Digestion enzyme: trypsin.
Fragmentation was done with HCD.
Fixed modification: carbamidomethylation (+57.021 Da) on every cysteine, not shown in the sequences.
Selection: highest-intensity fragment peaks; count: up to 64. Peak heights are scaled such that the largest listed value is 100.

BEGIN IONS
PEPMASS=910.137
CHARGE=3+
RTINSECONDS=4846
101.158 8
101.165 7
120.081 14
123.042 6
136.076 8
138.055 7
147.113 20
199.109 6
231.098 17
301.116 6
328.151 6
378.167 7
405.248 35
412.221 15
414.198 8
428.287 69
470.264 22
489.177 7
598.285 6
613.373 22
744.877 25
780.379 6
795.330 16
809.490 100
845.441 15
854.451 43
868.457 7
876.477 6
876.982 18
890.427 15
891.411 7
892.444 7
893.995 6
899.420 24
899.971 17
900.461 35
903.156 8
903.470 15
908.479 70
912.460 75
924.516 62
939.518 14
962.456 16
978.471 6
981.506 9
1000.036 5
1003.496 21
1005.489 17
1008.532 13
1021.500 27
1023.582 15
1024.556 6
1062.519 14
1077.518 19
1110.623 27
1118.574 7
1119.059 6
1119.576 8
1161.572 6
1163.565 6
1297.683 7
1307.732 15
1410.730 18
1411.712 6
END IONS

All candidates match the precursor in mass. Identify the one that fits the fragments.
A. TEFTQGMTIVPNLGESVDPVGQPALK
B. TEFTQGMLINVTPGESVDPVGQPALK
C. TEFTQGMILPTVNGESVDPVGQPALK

C: TEFTQGMILPTVNGESVDPVGQPALK. The number of matched b and y ions is 11 for A, 13 for B and 15 for C.

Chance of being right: 99%
Fragment matches: y1 (147.11) | y4 (428.29) | y6 (613.37) | y8 (809.49) | y8²⁺ (405.25) | y9 (924.52) | y10 (1023.58) | y11 (1110.62) | y14 (1410.73) | y17²⁺ (854.45) | b2 (231.10) | b3 (378.17) | b7 (795.33) | b9 (1021.50) | b10 (1118.57) | y17-H2O²⁺ (845.44) | y20-NH3²⁺ (1024.56) | b9-H2O (1003.50) | internal PT (199.11) | internal NGE (301.12) | internal PTVN (412.22) | internal PTVNGE (598.29) | imm. F (120.08) | b10 13C (1119.58)